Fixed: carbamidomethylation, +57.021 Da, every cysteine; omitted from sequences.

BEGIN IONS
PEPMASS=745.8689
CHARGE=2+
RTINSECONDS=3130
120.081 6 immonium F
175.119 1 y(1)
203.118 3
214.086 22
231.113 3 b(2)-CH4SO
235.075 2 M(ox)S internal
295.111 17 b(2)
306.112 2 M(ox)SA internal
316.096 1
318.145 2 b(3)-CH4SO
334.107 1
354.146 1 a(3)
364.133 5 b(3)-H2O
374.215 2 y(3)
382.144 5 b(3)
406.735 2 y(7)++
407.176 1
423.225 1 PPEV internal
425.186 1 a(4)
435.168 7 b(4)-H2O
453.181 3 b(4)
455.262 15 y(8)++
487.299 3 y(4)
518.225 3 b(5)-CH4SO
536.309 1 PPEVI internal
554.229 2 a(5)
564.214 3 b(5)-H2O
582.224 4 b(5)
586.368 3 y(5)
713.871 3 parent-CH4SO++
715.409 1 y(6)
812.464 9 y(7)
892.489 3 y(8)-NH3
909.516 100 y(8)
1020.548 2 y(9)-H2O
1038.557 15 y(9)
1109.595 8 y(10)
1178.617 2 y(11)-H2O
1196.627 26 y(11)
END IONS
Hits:
* FM(ox)SAEPPEVIQAR | confident, 99%
Formula: C65H103N17O21S
Calculated monoisotopic mass: 1489.7235 Da
Matched intensity: 90%
Backbone bonds with an ion: 10 of 12
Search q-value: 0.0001
Order not shown by the fragments: F1-M2, Q11-A12

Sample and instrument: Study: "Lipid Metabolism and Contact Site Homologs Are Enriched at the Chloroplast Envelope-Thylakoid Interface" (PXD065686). The sample was taken from Lathyrus oleraceus. The sample: material: chloroplast membrane fraction; extract: sucrose gradient membrane fraction, in-gel tryptic digest. Cleavage enzyme: trypsin. Data were collected on Orbitrap Eclipse.